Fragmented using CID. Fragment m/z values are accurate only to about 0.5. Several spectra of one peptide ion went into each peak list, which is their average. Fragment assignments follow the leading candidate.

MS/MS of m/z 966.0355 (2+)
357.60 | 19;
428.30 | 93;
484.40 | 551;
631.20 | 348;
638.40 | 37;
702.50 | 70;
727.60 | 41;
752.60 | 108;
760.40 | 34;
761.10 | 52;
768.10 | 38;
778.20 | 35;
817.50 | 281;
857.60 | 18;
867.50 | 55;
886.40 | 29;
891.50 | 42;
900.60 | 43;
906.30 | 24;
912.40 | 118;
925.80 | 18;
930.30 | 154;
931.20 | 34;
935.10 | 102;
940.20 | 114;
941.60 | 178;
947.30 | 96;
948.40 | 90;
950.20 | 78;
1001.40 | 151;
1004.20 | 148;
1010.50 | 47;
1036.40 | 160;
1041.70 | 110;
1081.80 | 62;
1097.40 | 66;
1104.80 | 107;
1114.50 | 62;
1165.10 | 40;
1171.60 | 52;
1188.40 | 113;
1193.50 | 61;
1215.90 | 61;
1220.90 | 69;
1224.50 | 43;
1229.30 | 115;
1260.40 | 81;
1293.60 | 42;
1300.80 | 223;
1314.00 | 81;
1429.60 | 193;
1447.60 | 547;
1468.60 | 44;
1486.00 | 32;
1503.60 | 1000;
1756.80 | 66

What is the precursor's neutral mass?
Subtract 1.00728 from the m/z and multiply the result by 2: 1930.056 Da.

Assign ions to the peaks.
428.30 b(4) | 484.40 y(4) | 631.20 y(5) | 702.50 y(6) | 752.60 y(13)^2 | 817.50 y(7) | 912.40 b(8)-H2O or y(8)-H2O | 930.30 y(8) or b(8) | 1001.40 y(9) or b(9) | 1097.40 b(10)-NH3 | 1114.50 b(10) | 1229.30 b(11) | 1293.60 y(11) | 1300.80 b(12) | 1429.60 b(13)-H2O | 1447.60 b(13) | 1503.60 y(13) | 1756.80 b(16)

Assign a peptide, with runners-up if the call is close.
{"SVQIPIEYALDAFPVIR": 0.99}

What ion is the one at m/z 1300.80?
Peak m/z 1300.80 -> b(12): the first 12 residues (SVQIPIEYALDA), charge 1+.

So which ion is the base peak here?
m/z 1503.60: y(13), the last 13 residues (PIEYALDAFPVIR), charge 1+.

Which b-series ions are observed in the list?
b4, b10, b11, b12, b13 and b16.